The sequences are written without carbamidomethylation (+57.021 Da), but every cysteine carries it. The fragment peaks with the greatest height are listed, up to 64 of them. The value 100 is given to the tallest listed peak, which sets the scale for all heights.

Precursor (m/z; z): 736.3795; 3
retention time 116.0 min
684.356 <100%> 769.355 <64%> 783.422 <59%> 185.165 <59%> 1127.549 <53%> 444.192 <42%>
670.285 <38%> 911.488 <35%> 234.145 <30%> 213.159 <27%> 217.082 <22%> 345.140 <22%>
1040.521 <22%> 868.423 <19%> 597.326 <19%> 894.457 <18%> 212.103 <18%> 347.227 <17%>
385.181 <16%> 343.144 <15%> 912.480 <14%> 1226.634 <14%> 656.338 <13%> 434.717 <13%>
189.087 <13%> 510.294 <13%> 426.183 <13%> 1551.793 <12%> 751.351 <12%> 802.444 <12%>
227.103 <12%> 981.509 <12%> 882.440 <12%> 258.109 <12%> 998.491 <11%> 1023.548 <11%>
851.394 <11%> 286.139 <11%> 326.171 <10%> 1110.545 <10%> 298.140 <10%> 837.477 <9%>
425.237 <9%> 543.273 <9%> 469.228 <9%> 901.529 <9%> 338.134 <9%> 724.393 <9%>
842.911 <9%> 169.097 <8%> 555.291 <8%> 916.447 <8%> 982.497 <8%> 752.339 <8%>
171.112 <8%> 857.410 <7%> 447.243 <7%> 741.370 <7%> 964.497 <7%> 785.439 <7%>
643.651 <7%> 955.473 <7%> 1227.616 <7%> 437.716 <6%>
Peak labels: 234.145 [y2 +SK]; 347.227 [y3 +L]; 510.294 [y4 +Y]; 597.326 [y5 +S]; 684.356 [y6 +S]; 783.422 [y7 +V]; 911.488 [y8 +Q]; 1040.521 [y9 +E]; 1127.549 [y10 +S]; 1226.634 [y11 +V]; 1551.793 [y14 +PEV]; 213.159 [b2 +LV]; 555.291 [b5 +PNM]; 656.338 [b6 +T]; 882.440 [b8 +PE]; 981.509 [b9 +V]; 894.457 [y8-NH3]; 447.243 [y8-H2O 2+]; 1110.545 [y10-NH3]; 964.497 [b9-NH3]; 185.165 [a2]; 189.087 [SE-CO internal]; 212.103 [PN internal]; 217.082 [SE internal]; 227.103 [PE internal]; 258.109 [EQ internal]; 326.171 [PEV internal]; 338.134 [SSY internal]; 343.144 [PNM internal]; 345.140 [SEQ internal]; 425.237 [PEVV internal]; 444.192 [PNMT internal]; 670.285 [PNMTPE internal]
Putative peptide: LVPNMTPEVVSEQVSSYLSK, 0.99
Theoretical neutral mass: 2206.1191 Da
Precursor error: -1.1 ppm
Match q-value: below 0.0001
Protein: Cytosolic non-specific dipeptidase (Cndp2, G3I692)
Protein's organism: Cricetulus griseus
Neutral mass: 2206.117 Da

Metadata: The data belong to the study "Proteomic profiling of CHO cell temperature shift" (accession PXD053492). Organism(s): Cricetulus griseus. Sample conditions: strain: CHO-K1 (monoclonal antibody producing); material: cells; medium: SFM-II; treatment: 37 °C (no shift). The proteins had been digested by trypsin. Instrument: Orbitrap Eclipse, HCD.